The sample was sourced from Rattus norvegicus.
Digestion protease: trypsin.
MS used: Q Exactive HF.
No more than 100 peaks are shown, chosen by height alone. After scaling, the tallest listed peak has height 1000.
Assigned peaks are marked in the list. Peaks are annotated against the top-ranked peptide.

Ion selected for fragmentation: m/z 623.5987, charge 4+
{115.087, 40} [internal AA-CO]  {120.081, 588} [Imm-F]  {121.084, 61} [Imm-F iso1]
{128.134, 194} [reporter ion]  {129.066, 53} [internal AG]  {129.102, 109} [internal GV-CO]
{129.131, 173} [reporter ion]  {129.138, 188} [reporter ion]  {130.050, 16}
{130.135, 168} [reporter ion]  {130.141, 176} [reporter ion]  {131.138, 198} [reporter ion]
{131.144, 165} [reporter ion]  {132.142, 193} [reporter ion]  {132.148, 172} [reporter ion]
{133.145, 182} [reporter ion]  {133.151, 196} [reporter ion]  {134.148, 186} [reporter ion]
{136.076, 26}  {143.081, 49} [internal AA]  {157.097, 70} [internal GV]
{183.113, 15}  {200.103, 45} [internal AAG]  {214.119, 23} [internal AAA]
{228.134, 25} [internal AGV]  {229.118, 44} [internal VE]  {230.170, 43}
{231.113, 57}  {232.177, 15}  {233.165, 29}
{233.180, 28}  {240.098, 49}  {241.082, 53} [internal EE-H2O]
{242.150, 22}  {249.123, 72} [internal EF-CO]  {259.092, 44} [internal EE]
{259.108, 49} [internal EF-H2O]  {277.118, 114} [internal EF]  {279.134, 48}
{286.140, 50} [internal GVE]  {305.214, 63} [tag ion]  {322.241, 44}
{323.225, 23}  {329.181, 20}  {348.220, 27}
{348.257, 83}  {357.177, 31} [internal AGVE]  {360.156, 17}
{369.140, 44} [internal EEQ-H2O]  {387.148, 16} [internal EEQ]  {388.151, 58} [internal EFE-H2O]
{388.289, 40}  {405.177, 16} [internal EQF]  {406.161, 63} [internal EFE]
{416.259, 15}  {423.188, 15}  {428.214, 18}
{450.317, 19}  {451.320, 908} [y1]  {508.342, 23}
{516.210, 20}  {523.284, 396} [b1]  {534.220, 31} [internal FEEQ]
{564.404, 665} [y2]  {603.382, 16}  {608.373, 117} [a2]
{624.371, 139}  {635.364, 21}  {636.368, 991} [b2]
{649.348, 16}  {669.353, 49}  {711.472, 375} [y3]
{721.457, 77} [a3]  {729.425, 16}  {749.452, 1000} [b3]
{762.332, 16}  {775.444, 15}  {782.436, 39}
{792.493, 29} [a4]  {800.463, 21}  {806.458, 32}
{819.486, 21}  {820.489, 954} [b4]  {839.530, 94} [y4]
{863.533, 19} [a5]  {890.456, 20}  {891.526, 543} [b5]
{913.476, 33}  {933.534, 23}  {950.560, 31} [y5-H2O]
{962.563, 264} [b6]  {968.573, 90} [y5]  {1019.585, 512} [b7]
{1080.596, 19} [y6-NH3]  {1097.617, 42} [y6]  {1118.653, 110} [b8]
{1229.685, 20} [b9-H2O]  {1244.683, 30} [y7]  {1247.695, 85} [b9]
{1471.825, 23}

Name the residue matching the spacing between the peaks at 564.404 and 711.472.
A difference of 147.068 is observed; it matches phenylalanine (F), residue mass 147.068.

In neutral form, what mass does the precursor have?
It is 2490.366 Da, since (m/z − 1.00728) × 4 gives that value.

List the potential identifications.
[TMTpro]-W[Dioxidation]LLAAAGVEFEEQFLK[TMTpro]
Confidence: 90%